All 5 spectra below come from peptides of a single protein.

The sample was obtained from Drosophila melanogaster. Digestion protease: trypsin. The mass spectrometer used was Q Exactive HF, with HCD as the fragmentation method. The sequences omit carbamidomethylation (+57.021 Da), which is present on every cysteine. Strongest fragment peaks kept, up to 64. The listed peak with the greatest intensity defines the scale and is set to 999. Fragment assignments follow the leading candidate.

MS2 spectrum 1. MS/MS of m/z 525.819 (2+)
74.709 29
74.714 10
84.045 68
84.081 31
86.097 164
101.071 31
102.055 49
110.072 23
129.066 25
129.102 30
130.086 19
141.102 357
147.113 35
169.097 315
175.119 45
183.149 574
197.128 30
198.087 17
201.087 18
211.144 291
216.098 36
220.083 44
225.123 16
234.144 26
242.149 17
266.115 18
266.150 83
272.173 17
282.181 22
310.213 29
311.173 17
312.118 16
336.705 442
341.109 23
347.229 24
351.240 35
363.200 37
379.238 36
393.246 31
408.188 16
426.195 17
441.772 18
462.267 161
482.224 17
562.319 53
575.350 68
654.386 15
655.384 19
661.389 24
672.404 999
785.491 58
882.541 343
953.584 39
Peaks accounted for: y1 at 175.119; y3 at 363.200; y4 at 462.267; y5 at 575.350; y6 at 672.404; y6^2 at 336.705; y7 at 785.491; y7^2 at 393.246; y8 at 882.541; y8^2 at 441.772; y9 at 953.584; b2 at 169.097; b3 at 266.150; b4 at 379.238; y6-NH3 at 655.384; a2 at 141.102; a4 at 351.240; internal-PL-CO at 183.149; internal-PL at 211.144; internal-APL at 282.181; internal-PIV at 310.213; imm. L/I at 86.097
Ranking:
1. PAPLPIVTSR, 0.99

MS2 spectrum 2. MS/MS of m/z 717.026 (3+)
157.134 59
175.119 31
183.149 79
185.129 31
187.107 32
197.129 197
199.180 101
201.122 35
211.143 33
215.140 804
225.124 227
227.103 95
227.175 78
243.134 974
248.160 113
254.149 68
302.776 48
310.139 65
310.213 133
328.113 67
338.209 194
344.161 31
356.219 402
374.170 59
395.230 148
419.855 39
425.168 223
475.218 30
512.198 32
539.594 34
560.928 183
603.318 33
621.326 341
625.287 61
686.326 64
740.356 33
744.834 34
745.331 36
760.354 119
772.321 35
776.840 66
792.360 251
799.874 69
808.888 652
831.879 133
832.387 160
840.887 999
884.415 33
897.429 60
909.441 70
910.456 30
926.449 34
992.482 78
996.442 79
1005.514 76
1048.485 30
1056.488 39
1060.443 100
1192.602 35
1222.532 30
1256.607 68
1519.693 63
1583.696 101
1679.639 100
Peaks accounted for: y2 at 248.160; y3 at 395.230; y5 at 621.326; y8 at 1056.488; y10 at 1256.607; y11^2 at 686.326; y13^2 at 792.360; y14^2 at 840.887; y15^2 at 897.429; b2 at 243.134; b3 at 356.219; y5-H2O at 603.318; y8-CH4SO at 992.482; y10-CH4SO at 1192.602; y14-CH4SO^2 at 808.888; y14-H2O^2 at 831.879; b2-H2O at 225.124; b3-H2O at 338.209; a2 at 215.140; internal-LP-CO at 183.149; internal-LI-CO at 199.180; internal-SL at 201.122; internal-LP at 211.143; internal-PE at 227.103; internal-LI at 227.175; internal-PPD at 310.139; internal-PDD at 328.113; internal-PEF at 374.170; internal-PPDD at 425.168; internal-PEFT at 475.218; internal-PPDDS at 512.198; internal-PPDDSL at 625.287; y14-H2O^2+i at 832.387
Ranking:
1. ELILPPDDSLM[+15.9949]CKPEFTK, 0.99

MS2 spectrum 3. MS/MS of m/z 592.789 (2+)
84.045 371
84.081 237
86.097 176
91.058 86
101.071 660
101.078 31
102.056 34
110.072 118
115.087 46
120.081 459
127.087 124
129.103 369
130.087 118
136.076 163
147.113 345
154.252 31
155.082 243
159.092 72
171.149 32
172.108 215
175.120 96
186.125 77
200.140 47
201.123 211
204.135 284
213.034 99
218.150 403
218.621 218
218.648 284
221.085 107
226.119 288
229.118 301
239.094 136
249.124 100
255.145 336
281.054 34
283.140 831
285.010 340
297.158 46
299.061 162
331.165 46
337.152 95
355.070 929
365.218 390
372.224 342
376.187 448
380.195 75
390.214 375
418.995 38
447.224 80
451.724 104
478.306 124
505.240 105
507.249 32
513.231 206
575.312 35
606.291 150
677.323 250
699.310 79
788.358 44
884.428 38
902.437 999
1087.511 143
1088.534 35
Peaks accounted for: y1 at 147.113; y2 at 204.135; y3 at 390.214; y4 at 505.240; y5 at 606.291; y6 at 677.323; y8 at 902.437; y8^2 at 451.724; y10 at 1087.511; b2 at 155.082; b3 at 283.140; b4 at 380.195; y1-H2O at 129.103; y1-NH3 at 130.087; y2-H2O at 186.125; y7-NH3 at 788.358; y8-H2O at 884.428; a2 at 127.087; a3 at 255.145; internal-PQA at 297.158; internal-PQATD at 513.231; internal-PQATDW at 699.310; imm. Q-NH3 at 84.045; imm. K-NH3 at 84.081; imm. Q at 101.071; imm. W at 159.092
Ranking:
1. PGQPQATDWGK, 0.99

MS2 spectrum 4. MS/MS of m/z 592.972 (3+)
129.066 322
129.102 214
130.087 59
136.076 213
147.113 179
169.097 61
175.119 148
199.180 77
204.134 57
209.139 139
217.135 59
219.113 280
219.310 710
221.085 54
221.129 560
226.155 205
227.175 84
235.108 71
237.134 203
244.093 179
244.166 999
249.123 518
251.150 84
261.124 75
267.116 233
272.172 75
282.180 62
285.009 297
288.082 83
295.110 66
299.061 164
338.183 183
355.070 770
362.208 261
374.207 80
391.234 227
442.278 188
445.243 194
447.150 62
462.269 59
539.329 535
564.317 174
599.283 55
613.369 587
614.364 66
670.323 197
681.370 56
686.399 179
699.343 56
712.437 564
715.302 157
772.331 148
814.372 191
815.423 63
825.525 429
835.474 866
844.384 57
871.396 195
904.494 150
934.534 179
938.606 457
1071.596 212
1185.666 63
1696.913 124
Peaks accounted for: y1 at 147.113; y2 at 244.166; y3 at 391.234; y4 at 462.269; y7 at 835.474; y8 at 934.534; y9 at 1071.596; b2 at 129.066; b3 at 244.093; y1-H2O at 129.102; y1-NH3 at 130.087; y2-H2O at 226.155; y3-NH3 at 374.207; y4-NH3 at 445.243; internal-GDD at 288.082; internal-SIH at 338.183; imm. Y at 136.076
Ranking:
1. AGDDFSIHVPYLAFPK, 0.99

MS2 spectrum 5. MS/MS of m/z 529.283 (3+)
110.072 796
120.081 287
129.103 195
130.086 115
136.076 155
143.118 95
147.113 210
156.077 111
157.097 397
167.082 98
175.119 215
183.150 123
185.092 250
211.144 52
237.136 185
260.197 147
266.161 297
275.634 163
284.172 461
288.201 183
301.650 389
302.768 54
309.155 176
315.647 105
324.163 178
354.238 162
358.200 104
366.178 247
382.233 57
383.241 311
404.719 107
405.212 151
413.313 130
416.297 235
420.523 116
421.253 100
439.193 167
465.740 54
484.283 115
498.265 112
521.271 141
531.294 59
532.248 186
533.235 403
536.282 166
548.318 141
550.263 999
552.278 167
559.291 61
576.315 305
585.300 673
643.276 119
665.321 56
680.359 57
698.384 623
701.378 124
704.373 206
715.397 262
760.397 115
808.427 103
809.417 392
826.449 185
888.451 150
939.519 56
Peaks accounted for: y1 at 147.113; y2 at 284.172; y3 at 383.241; y4 at 498.265; y5 at 585.300; y6 at 698.384; y7 at 826.449; y8 at 939.519; y13^2 at 701.378; b2 at 185.092; b6 at 550.263; b8 at 760.397; b9 at 888.451; y1-H2O at 129.103; y1-NH3 at 130.086; y2-H2O at 266.161; y7-H2O at 808.427; y7-NH3 at 809.417; y7-H2O^2 at 404.719; y7-NH3^2 at 405.212; b2-H2O at 167.082; b6-H2O at 532.248; b6-NH3 at 533.235; a2 at 157.097; internal-PL-CO at 183.150; internal-PL at 211.144; internal-VH at 237.136; internal-PPN at 309.155; internal-PPNG at 366.178; internal-SDVH at 439.193; internal-PPNGPL at 576.315; imm. H at 110.072
Ranking:
1. PSPPNGPLQISDVHK, 0.99

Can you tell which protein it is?
Bent, isoform F (bt, D1YSG0).